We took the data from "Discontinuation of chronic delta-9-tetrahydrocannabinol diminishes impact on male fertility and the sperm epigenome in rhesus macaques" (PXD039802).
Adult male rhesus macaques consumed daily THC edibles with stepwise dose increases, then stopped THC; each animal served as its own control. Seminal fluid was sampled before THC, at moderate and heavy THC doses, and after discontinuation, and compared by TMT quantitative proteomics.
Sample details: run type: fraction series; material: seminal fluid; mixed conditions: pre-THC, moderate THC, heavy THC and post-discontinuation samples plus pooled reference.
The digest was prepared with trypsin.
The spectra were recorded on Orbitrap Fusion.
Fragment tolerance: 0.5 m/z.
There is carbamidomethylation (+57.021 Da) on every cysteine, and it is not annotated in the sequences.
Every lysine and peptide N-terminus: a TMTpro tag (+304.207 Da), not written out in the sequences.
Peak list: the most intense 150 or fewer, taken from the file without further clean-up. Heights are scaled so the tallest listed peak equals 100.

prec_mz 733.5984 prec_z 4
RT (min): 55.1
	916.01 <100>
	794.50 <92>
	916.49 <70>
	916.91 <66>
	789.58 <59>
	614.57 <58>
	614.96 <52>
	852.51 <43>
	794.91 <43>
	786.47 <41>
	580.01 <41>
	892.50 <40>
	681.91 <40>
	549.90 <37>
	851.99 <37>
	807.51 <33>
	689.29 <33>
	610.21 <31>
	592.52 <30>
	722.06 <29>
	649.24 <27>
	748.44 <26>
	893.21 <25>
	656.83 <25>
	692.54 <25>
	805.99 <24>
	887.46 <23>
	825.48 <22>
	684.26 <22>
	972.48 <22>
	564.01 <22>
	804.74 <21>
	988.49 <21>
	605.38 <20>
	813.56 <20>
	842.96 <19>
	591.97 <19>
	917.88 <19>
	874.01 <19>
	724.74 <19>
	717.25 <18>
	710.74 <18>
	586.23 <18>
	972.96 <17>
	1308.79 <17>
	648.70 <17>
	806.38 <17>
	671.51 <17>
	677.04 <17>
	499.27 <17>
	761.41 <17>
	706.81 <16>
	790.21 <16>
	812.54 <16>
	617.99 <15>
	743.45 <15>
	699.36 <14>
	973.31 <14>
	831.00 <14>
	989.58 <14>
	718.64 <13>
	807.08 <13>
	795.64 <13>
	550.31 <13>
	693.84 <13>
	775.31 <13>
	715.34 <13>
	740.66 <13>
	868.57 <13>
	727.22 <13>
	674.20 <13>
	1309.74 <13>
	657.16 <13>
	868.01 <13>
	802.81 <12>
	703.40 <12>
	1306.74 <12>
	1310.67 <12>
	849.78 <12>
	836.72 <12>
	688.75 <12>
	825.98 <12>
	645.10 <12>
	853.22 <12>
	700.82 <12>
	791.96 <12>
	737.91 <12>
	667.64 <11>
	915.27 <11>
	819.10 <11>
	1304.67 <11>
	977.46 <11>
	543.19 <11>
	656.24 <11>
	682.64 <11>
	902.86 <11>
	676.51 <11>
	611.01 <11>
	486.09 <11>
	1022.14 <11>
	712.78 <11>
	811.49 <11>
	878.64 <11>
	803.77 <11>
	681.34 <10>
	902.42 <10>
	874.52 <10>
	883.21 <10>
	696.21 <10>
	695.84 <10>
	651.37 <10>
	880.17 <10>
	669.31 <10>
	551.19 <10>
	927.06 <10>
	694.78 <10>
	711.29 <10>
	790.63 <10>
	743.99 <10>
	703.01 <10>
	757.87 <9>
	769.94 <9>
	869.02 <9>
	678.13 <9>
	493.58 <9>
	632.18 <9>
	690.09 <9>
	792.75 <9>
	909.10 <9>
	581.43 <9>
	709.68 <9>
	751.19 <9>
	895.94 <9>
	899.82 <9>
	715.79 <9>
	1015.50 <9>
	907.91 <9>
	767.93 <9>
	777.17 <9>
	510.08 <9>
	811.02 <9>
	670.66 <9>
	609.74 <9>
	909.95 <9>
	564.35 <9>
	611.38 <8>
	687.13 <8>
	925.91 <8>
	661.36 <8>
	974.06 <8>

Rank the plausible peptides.
1) CVSSSYLGYDCTTDKCNHR, 0.99

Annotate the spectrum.
586.23 [y4+]; 748.44 [y9++]; 805.99 [y10++]; 887.46 [y11++]; 916.01 [y12++]; 972.48 [y13++]; 564.35 [b2+]; 651.37 [b3+]; 825.48 [b5+]; 988.49 [b6+]; 989.58 [b6+ isotope]